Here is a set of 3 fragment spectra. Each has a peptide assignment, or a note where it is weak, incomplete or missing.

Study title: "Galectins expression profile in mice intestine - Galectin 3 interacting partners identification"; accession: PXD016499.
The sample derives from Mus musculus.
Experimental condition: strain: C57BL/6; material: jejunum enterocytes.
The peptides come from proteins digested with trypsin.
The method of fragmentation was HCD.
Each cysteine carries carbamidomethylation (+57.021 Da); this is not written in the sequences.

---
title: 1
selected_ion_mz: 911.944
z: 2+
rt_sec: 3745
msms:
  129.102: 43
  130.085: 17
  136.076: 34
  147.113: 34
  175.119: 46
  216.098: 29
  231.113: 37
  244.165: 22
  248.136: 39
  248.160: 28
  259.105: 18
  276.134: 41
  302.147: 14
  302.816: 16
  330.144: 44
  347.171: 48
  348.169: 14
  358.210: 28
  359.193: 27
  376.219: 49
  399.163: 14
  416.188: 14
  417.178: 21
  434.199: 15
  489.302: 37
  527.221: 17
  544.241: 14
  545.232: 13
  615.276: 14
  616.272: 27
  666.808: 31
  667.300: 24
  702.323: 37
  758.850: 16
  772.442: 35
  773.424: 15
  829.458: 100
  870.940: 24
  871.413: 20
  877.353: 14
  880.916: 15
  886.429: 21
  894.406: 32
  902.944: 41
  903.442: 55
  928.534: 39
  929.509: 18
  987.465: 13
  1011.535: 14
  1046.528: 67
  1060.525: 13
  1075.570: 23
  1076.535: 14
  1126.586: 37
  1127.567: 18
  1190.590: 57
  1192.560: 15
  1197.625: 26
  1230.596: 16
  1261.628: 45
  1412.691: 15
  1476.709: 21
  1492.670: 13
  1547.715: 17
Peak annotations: 147.113 y(1) +K | 248.160 y(2) +T | 376.219 y(3) +Q | 489.302 y(4) +I | 772.442 y(6) +PW | 829.458 y(7) +G | 928.534 y(8) +V | 1075.570 y(9) +M[+15.9949] | 1190.590 y(10) +N[+0.9840] | 1261.628 y(11) +A | 1476.709 y(13) +SQ | 276.134 b(2) +QF | 347.171 b(3) +A | 434.199 b(4) +S | 129.102 y(1)-H2O | 130.085 y(1)-NH3 | 358.210 y(3)-H2O | 359.193 y(3)-NH3 | 1126.586 y(10)-CH4SO | 1197.625 y(11)-CH4SO | 259.105 b(2)-NH3 | 330.144 b(3)-NH3 | 416.188 b(4)-H2O | 417.178 b(4)-NH3 | 544.241 b(5)-H2O | 545.232 b(5)-NH3 | 616.272 b(6)-NH3 | 877.353 b(8)-H2O | 248.136 a(2) | 902.944 precursor-H2O^2 | 903.442 precursor-NH3^2 | 216.098 internal SQ
Hits:
1. QFASQAN[+0.9840]M[+15.9949]VGPWIQTK, 0.95
Cleavages seen: 13 of 15
Neutral mass: 1821.873 Da

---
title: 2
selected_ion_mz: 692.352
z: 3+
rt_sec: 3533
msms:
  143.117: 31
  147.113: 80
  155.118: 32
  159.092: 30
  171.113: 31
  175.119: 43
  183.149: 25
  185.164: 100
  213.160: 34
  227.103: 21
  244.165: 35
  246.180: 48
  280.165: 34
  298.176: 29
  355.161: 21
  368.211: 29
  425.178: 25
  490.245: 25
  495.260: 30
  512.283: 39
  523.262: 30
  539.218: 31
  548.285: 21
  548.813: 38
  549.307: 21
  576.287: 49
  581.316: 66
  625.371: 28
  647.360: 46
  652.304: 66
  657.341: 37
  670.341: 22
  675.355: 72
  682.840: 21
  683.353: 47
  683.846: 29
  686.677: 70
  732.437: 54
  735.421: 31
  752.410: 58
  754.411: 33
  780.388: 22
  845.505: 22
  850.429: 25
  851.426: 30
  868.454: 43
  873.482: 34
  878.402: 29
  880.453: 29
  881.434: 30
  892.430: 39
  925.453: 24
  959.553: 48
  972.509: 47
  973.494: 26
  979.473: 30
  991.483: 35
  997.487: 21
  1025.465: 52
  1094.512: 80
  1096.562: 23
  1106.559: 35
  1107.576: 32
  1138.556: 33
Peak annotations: 147.113 y(1) +K | 735.421 y(6) | 368.211 y(6)^2 | 490.245 y(8)^2 +ED | 1094.512 y(9) +D | 925.453 y(16)^2 | 155.118 b(1) +[+26.0157]-K | 512.283 b(5) | 625.371 b(6) +I | 754.411 b(7) +E | 868.454 b(8) +N | 1096.562 b(10) +ID | 495.260 b(5)-NH3 | 851.426 b(8)-NH3 | 686.677 precursor-NH3^3
Hits:
1. [+26.0157]-KAGTQIENIDEDFRDGLK, 0.85
2. anything else, 0.15
Cleavages seen: 10 of 17
Neutral mass: 2074.034 Da

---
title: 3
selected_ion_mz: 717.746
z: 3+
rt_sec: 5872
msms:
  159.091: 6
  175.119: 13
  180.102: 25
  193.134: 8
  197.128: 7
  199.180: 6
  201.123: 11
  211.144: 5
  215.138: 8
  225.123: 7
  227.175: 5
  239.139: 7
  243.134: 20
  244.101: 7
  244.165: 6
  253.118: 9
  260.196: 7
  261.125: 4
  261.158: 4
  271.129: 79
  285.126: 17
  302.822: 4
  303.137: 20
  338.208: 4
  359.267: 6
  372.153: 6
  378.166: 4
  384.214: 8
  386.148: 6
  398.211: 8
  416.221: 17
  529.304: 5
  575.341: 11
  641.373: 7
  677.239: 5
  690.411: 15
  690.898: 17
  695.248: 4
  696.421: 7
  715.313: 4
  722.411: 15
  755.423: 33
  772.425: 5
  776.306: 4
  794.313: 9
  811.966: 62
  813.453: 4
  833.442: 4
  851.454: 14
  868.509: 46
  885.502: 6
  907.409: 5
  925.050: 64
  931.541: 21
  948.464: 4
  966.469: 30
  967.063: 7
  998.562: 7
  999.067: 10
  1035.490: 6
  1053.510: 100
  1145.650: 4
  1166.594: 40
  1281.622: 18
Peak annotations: 175.119 y(1) +R | 641.373 y(11)^2 | 690.898 y(12)^2 +V | 755.423 y(13)^2 +E | 868.509 y(15)^2 +LL | 925.050 y(16)^2 +L | 998.562 y(17)^2 +M[+15.9949] | 303.137 b(2) +[+42.0106]-LM[+15.9949] | 416.221 b(3) +L | 529.304 b(4) +L | 811.966 b(14)^2 | 722.411 y(6)-NH3 | 239.139 b(2)-CH4SO | 285.126 b(2)-H2O | 398.211 b(3)-H2O | 999.067 y(17)^2 M+1
Hits:
1. [+42.0106]-LM[+15.9949]LLLEVISGERLPKPER, 0.70
2. anything else, 0.30
Neutral mass: 2150.216 Da